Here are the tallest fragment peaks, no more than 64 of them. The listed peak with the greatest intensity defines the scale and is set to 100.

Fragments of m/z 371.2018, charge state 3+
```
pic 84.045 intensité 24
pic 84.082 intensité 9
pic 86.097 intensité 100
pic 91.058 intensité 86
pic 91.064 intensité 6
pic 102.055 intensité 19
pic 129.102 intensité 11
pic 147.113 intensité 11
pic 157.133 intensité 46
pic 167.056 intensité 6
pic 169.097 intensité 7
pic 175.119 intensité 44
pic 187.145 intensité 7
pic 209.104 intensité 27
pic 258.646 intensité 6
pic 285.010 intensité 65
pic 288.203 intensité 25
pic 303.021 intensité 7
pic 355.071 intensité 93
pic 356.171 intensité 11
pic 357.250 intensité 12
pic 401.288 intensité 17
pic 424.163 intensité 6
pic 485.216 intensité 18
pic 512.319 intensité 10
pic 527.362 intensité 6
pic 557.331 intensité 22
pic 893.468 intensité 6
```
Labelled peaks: 175.119 y1, 288.203 y2, 401.288 y3, 209.104 b2, 356.171 b3, 485.216 b4, 512.319 y4-18, 84.045 E-18 immonium, 86.097 L/I immonium, 102.055 E immonium
Peptide: AHFEPELIR
ID confidence: 0.99
Close rivals: none in contention
PTMs: none
Formula: C51H78N14O14
Monoisotopic mass: 1110.5822 Da
Precursor mass error: +1.2 ppm
Bonds covered: 6 of 8
Residues the ladder does not order: A1-H2, P5-E6

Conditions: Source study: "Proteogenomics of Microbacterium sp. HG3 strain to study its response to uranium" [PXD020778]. Sample organism: Microbacterium sp. The sample: strain: HG3. Proteins were cut into peptides with trypsin. The measurements were made on Q Exactive HF.